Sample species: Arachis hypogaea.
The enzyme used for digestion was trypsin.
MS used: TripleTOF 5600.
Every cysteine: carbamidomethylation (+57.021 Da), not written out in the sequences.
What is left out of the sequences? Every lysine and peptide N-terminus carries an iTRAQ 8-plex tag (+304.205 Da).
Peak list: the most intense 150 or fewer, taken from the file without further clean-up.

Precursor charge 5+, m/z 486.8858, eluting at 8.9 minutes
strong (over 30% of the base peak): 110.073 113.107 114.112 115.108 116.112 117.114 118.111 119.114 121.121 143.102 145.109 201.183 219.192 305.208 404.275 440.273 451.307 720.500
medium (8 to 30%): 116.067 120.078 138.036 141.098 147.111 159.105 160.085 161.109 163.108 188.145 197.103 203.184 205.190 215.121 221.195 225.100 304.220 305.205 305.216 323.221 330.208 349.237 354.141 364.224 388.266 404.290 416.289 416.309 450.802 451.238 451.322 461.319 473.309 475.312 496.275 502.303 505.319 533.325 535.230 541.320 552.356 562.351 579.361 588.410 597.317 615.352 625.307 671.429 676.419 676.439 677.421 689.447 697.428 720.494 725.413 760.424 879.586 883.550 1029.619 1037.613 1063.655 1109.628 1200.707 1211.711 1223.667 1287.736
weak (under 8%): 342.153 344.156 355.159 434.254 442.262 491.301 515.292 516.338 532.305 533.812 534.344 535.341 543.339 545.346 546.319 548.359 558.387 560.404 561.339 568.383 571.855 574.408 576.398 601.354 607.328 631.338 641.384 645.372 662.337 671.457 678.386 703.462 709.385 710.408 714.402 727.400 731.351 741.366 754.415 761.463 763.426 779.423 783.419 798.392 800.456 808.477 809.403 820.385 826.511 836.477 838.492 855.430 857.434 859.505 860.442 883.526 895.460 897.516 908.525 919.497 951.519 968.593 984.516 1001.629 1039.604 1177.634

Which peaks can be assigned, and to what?
451.322: y1 +K, 676.439: y3 +PQ, 404.275: b1 +V, 475.312: b2 +A, 588.410: b3 +L, 689.447: b4 +T, 826.511: b5 +H, 883.526: b6 +G, 442.262: b6++, 1109.628: b8 +PE, 1223.667: b9 +N, 562.351: y2-NH3, 330.208: y3-NH3++, 671.429: b4-H2O, 546.319: b8-H2O++, 560.404: a3, 110.073: immonium H, 113.107: reporter, 114.112: reporter, 115.108: reporter, 116.112: reporter, 117.114: reporter, 118.111: reporter, 119.114: reporter, 121.121: reporter

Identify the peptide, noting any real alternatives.
- VALTHGPENVKPQK (very high)

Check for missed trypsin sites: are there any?
Missed sites: 0.

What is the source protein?
Carbohydrate-binding-like fold protein (Ahy_A06g027131, A0A445CMQ2), residues 423 to 436; the same sequence is also encoded elsewhere (other genes: 2).

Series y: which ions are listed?
y1 and y3.